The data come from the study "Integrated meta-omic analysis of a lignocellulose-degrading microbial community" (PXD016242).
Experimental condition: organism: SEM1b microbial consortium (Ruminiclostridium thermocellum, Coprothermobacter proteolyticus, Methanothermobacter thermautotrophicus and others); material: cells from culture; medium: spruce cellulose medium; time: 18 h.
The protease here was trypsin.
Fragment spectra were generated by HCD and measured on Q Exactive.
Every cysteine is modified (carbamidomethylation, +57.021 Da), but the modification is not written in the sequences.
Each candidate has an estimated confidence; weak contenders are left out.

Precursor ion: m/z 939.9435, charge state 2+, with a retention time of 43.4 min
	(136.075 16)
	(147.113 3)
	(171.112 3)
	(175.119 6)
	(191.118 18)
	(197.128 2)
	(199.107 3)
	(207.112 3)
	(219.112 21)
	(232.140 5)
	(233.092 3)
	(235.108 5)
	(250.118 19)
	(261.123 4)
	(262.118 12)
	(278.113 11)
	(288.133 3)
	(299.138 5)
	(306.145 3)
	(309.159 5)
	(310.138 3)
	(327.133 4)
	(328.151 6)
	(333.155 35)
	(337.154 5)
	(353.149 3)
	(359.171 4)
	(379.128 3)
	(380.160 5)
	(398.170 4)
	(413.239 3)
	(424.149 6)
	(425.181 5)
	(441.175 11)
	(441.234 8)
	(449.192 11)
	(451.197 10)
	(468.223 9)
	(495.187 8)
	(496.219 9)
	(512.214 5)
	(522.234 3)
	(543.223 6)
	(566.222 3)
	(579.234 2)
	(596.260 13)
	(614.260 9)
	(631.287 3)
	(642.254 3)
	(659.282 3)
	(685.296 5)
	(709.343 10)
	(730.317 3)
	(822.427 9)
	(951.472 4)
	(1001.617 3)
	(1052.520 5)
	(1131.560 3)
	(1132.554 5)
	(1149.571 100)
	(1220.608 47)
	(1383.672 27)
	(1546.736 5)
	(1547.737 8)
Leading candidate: AFNYYAPTEIIFGCGR
Match confidence: 0.99
Chemical formula: C87H123N21O24S | Calculated mass: 1877.8771 Da | Error: -2.5 ppm | Matched intensity: 83% | Bond coverage: 13 of 15 | Protein: Iron-containing alcohol dehydrogenase (Cthe_0394, A3DCF3) | Protein positions: 3-18 | Precursor neutral mass: 1877.872 Da
Fragment matches:
mz,ion
175.12,y1
232.14,y2
449.19,y4
596.26,y5
709.34,y6
822.43,y7
951.47,y8
1052.52,y9
1149.57,y10
1220.61,y11
1383.67,y12
1546.74,y13
219.11,b2
333.16,b3
496.22,b4
659.28,b5
730.32,b6
579.23,y5-NH3
1131.56,y10-H2O
1132.55,y10-NH3
642.25,b5-NH3
191.12,a2
468.22,a4
631.29,a5
171.11,internal PT-CO
199.11,internal PT
207.11,internal YA-CO
235.11,internal YA
250.12,internal NY-CO
262.12,internal FN
278.11,internal NY
299.14,internal YY-CO
310.14,internal PTE-H2O
327.13,internal YY
328.15,internal PTE
398.17,internal YYA
425.18,internal FNY
441.18,internal NYY
441.23,internal PTEI
512.21,internal NYYA
136.08,imm. Y
1547.74,y13 isotope